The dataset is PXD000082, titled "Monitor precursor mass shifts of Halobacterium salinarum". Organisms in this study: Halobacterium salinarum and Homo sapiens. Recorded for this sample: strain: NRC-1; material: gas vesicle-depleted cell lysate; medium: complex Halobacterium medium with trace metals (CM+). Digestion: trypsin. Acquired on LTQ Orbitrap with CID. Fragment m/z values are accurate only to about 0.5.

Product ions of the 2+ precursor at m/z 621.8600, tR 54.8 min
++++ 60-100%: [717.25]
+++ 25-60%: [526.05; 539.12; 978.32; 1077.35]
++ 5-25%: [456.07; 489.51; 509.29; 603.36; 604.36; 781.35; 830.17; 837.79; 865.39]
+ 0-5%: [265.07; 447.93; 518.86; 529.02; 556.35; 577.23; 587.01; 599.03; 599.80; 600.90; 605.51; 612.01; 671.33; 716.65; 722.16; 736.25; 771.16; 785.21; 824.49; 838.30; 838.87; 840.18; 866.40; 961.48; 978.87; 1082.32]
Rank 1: LGGNALPELIVF
Match confidence: 85%
Elemental formula: C59H95N13O16 | Precursor error: +2.8 ppm | Bonds covered: 5 of 11 | Organism: Halobacterium salinarum | Residues whose order the peaks leave open: L1-A5, P7-L9
Explained peaks: 265.07 is y2 | 526.05 is b6 | 717.25 is y6 | 830.17 is y7 | 865.39 is b9 | 866.40 is b9 iso1 | 961.48 is b10-NH3 | 978.32 is b10 | 1077.35 is b11